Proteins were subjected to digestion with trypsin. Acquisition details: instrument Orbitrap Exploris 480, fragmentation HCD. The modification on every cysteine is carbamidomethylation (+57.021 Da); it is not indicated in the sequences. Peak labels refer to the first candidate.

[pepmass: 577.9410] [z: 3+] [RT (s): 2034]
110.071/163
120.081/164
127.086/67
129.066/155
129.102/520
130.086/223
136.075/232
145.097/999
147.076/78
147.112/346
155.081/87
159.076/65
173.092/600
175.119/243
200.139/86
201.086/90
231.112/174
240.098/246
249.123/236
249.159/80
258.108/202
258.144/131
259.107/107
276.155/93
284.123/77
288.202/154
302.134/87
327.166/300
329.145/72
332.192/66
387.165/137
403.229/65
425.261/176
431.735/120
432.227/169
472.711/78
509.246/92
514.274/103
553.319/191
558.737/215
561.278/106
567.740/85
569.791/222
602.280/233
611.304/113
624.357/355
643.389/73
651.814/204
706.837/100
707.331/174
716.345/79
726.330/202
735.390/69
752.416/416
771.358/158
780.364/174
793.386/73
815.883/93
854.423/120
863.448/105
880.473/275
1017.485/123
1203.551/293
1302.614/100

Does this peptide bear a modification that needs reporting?
Nope.

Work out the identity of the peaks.
147.112 (y1 +K); 276.155 (y2 +E); 611.304 (y5 +YTA); 726.330 (y6 +D); 854.423 (y7 +K); 1017.485 (y8 +Y); 509.246 (y8++); 1203.551 (y10 +GE); 602.280 (y10++); 1302.614 (y11 +V); 651.814 (y11++); 780.364 (y13++ +EQ); 815.883 (y14++ +A); 173.092 (b2 +TA); 302.134 (b3 +E); 129.102 (y1-H2O); 130.086 (y1-NH3); 258.144 (y2-H2O); 706.837 (y12-H2O++); 707.331 (y12-NH3++); 771.358 (y13-H2O++); 155.081 (b2-H2O); 284.123 (b3-H2O); 145.097 (a2); 201.086 (internal AE); 240.098 (internal EQ-H2O); 258.108 (internal EQ); 329.145 (internal AEQ); 136.075 (imm. Y)

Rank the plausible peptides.
TAEQVGEYKDYTAEK
Chance of being right: 99%
Likely also present: EFQQAQHLR (2+), giving 175.119 (y1); 288.202 (y2); 425.261 (y3); 553.319 (y4); 624.357 (y5); 752.416 (y6); 880.473 (y7)